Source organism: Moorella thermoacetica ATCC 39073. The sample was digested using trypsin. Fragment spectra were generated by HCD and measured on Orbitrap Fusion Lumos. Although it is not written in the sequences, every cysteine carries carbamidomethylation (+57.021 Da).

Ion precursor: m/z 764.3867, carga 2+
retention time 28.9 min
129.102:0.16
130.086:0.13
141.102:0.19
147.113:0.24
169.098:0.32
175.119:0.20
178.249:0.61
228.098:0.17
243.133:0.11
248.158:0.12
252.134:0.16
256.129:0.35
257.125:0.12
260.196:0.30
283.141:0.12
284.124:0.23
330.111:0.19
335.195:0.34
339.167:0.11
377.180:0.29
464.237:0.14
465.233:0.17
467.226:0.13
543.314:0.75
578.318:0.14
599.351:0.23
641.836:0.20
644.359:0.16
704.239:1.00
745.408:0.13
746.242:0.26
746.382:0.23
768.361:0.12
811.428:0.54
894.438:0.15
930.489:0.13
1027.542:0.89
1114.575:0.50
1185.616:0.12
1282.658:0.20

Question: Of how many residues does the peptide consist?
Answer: Residues: 16.

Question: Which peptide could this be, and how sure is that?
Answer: GSTPASPANTTPADLK
Confidence in the match: 0.99
Other candidates: n/a

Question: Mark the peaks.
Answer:
* 147.11 = y1
* 260.20 = y2
* 543.31 = y5
* 644.36 = y6
* 745.41 = y7
* 930.49 = y9
* 1027.54 = y10
* 1114.58 = y11
* 1185.62 = y12
* 1282.66 = y13
* 641.84 = y13(2+)
* 129.10 = y1-H2O
* 130.09 = y1-NH3
* 228.10 = b3-H2O
* 256.13 = internal PAS
* 283.14 = internal PAN
* 284.12 = internal PAD